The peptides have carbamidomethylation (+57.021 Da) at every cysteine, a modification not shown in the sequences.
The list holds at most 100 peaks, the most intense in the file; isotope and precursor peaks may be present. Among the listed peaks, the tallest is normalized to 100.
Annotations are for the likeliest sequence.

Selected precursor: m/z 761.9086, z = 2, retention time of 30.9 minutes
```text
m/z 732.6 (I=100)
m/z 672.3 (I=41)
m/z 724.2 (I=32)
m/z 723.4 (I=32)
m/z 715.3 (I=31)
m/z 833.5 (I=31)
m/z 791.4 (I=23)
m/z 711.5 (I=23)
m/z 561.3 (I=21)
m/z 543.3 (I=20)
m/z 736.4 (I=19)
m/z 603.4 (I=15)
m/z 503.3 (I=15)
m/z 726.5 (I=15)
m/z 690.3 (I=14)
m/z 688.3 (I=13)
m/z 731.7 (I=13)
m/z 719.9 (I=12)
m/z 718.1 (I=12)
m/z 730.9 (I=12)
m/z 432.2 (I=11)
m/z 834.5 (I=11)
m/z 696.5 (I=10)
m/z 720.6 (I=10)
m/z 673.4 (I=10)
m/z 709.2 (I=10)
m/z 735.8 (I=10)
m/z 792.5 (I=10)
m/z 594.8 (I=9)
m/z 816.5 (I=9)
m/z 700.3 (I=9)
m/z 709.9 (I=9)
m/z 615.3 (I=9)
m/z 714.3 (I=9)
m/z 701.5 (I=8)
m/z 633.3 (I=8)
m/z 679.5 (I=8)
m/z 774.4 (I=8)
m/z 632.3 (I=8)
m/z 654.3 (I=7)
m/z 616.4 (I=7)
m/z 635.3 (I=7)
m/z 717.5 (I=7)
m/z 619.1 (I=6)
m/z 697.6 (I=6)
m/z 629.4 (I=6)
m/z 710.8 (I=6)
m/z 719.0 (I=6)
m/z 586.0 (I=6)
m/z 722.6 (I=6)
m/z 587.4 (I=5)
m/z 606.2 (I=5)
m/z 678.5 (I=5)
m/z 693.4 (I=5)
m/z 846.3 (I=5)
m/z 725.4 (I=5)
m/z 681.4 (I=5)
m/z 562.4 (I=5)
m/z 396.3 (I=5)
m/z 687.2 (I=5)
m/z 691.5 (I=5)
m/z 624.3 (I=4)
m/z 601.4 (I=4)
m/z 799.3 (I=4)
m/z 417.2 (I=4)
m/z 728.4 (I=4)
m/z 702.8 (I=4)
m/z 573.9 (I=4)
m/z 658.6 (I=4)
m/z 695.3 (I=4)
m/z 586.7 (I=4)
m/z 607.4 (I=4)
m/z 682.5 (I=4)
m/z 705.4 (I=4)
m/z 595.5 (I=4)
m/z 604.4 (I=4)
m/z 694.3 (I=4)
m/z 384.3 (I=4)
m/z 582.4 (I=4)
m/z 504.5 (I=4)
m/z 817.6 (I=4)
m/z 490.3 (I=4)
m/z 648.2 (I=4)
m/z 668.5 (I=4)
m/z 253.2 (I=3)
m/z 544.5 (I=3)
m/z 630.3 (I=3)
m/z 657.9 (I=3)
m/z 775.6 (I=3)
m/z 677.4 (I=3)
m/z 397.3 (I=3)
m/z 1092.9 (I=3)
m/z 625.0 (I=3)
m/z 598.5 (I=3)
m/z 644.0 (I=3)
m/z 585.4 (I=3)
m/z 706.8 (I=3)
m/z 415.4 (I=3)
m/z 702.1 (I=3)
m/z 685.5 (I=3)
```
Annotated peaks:
253.2  b2-NH3
384.3  b3
432.2  y3
503.3  b4-H2O
543.3  y4-H2O
561.3  y4
562.4  y4 iso1
677.4  b5
690.3  y5
816.5  b6-NH3
817.6  b6-NH3 iso1
833.5  b6
834.5  b6 iso1
846.3  y6
ID: LRNHRREERWA
Confidence: 98%
Chemical formula: C64H103N27O17; Calculated mass: 1521.8025 Da

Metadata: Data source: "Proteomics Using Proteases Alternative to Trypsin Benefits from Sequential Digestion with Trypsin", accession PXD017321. Organism(s): Schizosaccharomyces pombe OY26. Sample conditions: strain: oy26; material: whole cell lysate; extract: in-gel digest with AspN. Proteins were cut into peptides with Asp-N. Recorded with CID fragmentation (instrument: LTQ Orbitrap Elite). The fragment scans are low resolution (about ±0.5 m/z).